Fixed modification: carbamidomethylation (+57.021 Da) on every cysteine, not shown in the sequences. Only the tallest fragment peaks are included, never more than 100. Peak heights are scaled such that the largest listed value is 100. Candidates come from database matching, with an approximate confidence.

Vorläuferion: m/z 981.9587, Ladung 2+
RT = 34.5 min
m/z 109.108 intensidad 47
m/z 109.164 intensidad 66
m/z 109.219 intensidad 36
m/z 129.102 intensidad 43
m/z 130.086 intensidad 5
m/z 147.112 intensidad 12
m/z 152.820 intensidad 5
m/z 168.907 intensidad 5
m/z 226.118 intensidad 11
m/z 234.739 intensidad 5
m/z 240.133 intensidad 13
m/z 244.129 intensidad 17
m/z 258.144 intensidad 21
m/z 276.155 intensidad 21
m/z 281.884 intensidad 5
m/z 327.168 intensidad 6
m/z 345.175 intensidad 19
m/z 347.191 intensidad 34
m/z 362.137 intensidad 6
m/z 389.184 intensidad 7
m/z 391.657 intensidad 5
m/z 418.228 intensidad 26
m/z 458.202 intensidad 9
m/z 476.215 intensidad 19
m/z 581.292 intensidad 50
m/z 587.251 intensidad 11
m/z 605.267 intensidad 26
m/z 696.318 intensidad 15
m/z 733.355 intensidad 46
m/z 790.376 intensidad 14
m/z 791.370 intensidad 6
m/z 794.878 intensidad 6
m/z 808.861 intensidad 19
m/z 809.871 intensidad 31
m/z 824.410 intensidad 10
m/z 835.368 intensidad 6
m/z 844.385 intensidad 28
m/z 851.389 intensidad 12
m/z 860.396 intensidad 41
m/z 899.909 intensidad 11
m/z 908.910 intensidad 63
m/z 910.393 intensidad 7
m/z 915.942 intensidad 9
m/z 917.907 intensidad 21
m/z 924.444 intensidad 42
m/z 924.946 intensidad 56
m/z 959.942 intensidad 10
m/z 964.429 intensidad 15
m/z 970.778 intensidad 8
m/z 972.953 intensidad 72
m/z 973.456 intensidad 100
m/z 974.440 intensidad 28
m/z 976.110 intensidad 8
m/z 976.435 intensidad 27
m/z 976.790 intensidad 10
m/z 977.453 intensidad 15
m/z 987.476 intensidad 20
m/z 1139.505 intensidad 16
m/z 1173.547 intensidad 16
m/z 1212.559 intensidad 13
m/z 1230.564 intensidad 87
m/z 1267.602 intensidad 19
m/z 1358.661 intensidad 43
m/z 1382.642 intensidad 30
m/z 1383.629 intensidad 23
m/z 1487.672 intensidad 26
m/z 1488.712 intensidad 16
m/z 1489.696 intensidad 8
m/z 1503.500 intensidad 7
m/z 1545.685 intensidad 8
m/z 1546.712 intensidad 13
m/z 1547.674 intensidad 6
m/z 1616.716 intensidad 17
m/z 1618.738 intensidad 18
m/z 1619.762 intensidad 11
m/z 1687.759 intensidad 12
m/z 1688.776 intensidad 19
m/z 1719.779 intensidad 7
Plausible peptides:
  DKTMEKGGEYKDYAAEK 99%
Modifications: none
Calculated monoisotopic mass: 1961.9041 Da
Mass error: -0.6 ppm
Share of listed intensity explained: 75%
Bonds covered: 15 of 16
Observed mass: 1961.903 Da
Fragment annotation:
ion	m/z
prec-NH3++	973.456
y11	1230.564
prec-H2O++	972.953
b16++	908.910
y16++ isotope	924.946
y5	581.292
b6	733.355
y1-H2O	129.102
y12	1358.661
y16++	924.444
y15++	860.396
y3	347.191
y14++	809.871
b12	1382.642
b15++	844.385
b9	976.435
b5	605.267
y4	418.228
y2-H2O	258.144
y2	276.155
y8	987.476
b14++	808.861
b3	345.175
b4	476.215
b15 isotope	1688.776
b11	1267.602
y14	1618.738
b2	244.129
b14	1616.716
y10	1173.547
b10	1139.505
y6	696.318
b7	790.376
y11-H2O	1212.559
y15-H2O++	851.389
b15	1687.759
y1	147.112
b5-H2O	587.251
b2-H2O	226.118
b16-H2O++	899.909
y7	824.410
b4-H2O	458.202
y16-NH3++	915.942
b13	1545.685
int(MEK)	389.184
y15	1719.779
b15-H2O++	835.368
b3-H2O	327.168
int(TME)	362.137
y1-NH3	130.086

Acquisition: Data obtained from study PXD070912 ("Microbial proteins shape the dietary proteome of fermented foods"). Proteins were subjected to digestion with trypsin. Mass spectrometer Orbitrap Exploris 480, fragmentation HCD.